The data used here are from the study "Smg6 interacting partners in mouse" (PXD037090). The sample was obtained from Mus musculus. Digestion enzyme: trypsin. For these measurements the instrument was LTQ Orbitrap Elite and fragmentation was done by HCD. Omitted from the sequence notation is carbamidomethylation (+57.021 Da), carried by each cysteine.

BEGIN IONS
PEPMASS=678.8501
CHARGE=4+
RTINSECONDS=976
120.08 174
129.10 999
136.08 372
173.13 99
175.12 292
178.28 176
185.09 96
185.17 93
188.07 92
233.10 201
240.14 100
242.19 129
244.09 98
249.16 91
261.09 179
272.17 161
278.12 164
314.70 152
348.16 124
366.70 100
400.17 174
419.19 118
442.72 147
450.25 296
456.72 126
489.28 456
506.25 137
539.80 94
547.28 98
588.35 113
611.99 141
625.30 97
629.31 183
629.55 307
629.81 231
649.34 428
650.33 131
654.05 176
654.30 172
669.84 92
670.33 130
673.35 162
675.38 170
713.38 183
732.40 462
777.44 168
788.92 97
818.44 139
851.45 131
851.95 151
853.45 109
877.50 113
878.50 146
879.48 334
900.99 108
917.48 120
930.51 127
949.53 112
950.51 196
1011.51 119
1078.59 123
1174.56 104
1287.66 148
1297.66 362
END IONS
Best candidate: MEKGEHSIVYLKPSYAFGSVGKER [0.99]
Modifications: none; Elemental formula: C122H190N32O36S; Calculated monoisotopic mass: 2711.3741 Da; Precursor error: -1.0 ppm; Explained intensity: 50%; Bond coverage: 14 of 23; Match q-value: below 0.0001; Taxon: Mus musculus
Peak identities: 175.12 (y1) | 489.28 (y4) | 588.35 (y5) | 675.38 (y6) | 732.40 (y7) | 366.70 (y7^2) | 879.48 (y8) | 950.51 (y9) | 1297.66 (y12) | 649.34 (y12^2) | 713.38 (y13^2) | 851.45 (y15^2) | 900.99 (y16^2) | 261.09 (b2) | 400.17 (b7^2) | 456.72 (b8^2) | 1011.51 (b9) | 506.25 (b9^2) | 1174.56 (b10) | 1287.66 (b11) | 917.48 (b16^2) | 233.10 (a2) | 185.09 (internal PS) | 242.19 (internal LK) | 348.16 (internal PSY) | 419.19 (internal PSYA) | 120.08 (Imm-F) | 136.08 (Imm-Y) | 851.95 (y15^2 iso1)